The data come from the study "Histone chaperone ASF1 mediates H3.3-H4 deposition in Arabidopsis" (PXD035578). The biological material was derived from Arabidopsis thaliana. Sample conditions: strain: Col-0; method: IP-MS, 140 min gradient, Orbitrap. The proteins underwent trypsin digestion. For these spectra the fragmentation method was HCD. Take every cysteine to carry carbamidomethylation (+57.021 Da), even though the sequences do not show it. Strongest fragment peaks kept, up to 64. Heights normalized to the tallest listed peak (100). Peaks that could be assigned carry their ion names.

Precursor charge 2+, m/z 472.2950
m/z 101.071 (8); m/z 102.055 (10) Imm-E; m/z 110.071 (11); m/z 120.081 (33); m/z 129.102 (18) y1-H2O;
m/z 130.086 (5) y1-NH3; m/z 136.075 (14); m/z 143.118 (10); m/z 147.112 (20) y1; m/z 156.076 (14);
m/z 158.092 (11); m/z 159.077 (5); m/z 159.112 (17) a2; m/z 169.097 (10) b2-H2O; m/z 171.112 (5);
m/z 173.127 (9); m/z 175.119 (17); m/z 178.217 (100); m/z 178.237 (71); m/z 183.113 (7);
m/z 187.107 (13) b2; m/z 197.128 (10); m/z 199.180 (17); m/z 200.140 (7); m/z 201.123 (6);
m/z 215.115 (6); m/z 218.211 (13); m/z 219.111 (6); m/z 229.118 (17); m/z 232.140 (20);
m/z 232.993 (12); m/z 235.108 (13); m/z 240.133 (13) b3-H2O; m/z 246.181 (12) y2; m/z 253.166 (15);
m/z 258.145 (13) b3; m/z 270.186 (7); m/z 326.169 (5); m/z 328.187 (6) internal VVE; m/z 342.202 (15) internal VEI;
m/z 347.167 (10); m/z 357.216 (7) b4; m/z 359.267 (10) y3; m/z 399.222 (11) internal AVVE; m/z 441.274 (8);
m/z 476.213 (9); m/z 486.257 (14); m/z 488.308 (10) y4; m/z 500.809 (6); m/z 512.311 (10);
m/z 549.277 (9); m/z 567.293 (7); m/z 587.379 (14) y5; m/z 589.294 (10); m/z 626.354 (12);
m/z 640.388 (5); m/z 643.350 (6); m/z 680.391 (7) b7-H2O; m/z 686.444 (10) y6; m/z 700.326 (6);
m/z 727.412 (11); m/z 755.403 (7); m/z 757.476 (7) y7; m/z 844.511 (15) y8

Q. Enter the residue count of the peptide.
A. Its length is 9 residues.

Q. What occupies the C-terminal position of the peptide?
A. Lysine, K.

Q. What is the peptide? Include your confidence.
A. VSAVVEIVK
Confidence: confident, 99%

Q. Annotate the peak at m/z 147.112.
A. That peak, m/z 147.112, is y1: the last residue (K), charge 1+.